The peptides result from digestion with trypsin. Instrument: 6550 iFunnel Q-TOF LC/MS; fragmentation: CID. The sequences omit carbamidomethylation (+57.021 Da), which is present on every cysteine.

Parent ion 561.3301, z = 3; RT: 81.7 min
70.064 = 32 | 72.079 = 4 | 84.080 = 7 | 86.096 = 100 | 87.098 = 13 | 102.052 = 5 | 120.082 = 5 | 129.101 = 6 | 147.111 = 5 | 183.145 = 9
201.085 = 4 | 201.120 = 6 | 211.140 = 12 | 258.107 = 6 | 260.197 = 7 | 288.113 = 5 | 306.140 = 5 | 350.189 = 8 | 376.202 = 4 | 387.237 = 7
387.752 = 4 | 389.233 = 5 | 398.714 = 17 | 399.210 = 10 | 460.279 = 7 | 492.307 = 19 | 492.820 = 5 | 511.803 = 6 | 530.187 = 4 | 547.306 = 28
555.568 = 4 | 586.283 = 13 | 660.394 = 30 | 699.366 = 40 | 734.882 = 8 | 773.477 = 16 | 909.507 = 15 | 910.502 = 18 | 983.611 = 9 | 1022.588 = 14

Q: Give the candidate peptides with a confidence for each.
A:
1. KAEQELPLILSAELK (99%)

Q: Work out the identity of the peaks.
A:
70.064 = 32 immonium P | 72.079 = 4 unassigned | 84.080 = 7 immonium K-NH3 | 86.096 = 100 immonium L/I | 87.098 = 13 immonium L/I iso1 | 102.052 = 5 unassigned | 120.082 = 5 unassigned | 129.101 = 6 y1-H2O | 147.111 = 5 y1 | 183.145 = 9 unassigned
201.085 = 4 unassigned | 201.120 = 6 unassigned | 211.140 = 12 unassigned | 258.107 = 6 int(EQ) | 260.197 = 7 y2 | 288.113 = 5 unassigned | 306.140 = 5 unassigned | 350.189 = 8 b6 2+ | 376.202 = 4 unassigned | 387.237 = 7 y7 2+
387.752 = 4 unassigned | 389.233 = 5 y3 | 398.714 = 17 b7 2+ | 399.210 = 10 unassigned | 460.279 = 7 y4 | 492.307 = 19 y9 2+ | 492.820 = 5 unassigned | 511.803 = 6 b9 2+ | 530.187 = 4 unassigned | 547.306 = 28 y5
555.568 = 4 unassigned | 586.283 = 13 b5 | 660.394 = 30 y6 | 699.366 = 40 b6 | 734.882 = 8 unassigned | 773.477 = 16 y7 | 909.507 = 15 b8 | 910.502 = 18 unassigned | 983.611 = 9 y9 | 1022.588 = 14 b9